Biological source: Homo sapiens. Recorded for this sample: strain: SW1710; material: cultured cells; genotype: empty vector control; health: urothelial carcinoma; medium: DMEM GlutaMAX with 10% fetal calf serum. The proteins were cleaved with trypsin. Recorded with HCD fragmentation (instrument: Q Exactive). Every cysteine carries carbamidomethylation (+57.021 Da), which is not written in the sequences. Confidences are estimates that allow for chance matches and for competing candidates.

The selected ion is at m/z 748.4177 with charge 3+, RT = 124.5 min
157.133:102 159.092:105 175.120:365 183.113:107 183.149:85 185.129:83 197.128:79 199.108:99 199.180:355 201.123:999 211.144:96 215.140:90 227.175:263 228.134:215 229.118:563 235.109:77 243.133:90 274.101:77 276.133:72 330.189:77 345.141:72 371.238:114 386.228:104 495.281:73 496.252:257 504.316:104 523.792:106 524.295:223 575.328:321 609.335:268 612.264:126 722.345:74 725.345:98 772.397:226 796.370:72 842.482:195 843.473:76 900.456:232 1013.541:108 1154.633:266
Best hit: HPLINPVAFGALLQYLYTGR
Certainty: 0.99
Lower-ranked matches: none
Chemical formula: C107H163N27O26
Share of listed intensity explained: 34%
Protein: Ankyrin repeat and BTB/POZ domain-containing protein 1 (ABTB1, Q969K4)
Position in protein: 158-177
Species: Homo sapiens
Order not shown by the fragments: H1-N5, P6-V7, A11-L12, Y17-G19
Fragment ions:
175.120: y1
276.133: internal AFG
330.189: b3-H2O
386.228: b7 2+
495.281: b9 2+
496.252: y4
523.792: b10 2+
575.328: b5
609.335: y5
772.397: y6
842.482: b8
900.456: y7
1013.541: y8